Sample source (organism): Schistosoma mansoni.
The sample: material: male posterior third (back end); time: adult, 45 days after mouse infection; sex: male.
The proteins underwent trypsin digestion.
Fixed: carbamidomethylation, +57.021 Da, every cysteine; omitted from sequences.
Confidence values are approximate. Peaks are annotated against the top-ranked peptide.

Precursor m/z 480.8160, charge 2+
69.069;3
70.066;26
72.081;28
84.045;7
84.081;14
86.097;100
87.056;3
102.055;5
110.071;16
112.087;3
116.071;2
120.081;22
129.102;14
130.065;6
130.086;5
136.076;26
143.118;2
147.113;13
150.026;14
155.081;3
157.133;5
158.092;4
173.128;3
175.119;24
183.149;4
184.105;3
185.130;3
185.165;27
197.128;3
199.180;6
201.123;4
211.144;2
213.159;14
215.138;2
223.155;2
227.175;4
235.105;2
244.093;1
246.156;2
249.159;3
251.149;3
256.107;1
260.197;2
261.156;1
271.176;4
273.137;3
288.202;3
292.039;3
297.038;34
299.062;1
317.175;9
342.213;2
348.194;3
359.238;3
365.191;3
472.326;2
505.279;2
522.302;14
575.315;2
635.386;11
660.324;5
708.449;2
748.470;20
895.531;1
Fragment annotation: y1+ = 175.12, y2+ = 288.20, y3+ = 359.24, y4+ = 522.30, y5+ = 635.39, y6+ = 748.47, b2+ = 213.16, y1-NH3+ = 158.09, y2-NH3+ = 271.18, y3-NH3+ = 342.21, y4-NH3+ = 505.28, a2+ = 185.17, int(AL-CO) = 157.13, int(AL) = 185.13, int(LL-CO) = 199.18, int(LL) = 227.18, int(YA) = 235.11, int(LYA) = 348.19, imm V = 72.08, imm L/I = 86.10, imm R-NH3 = 112.09, imm Y = 136.08
Rank 1: LVLLYALR, 99%
Chemical formula: C47H81N11O10; Bonds covered: 6 of 7; Protein: Vacuolar protein sorting-associated, putative (C4QPU2); Protein's organism: Schistosoma mansoni; Observed mass: 959.617 Da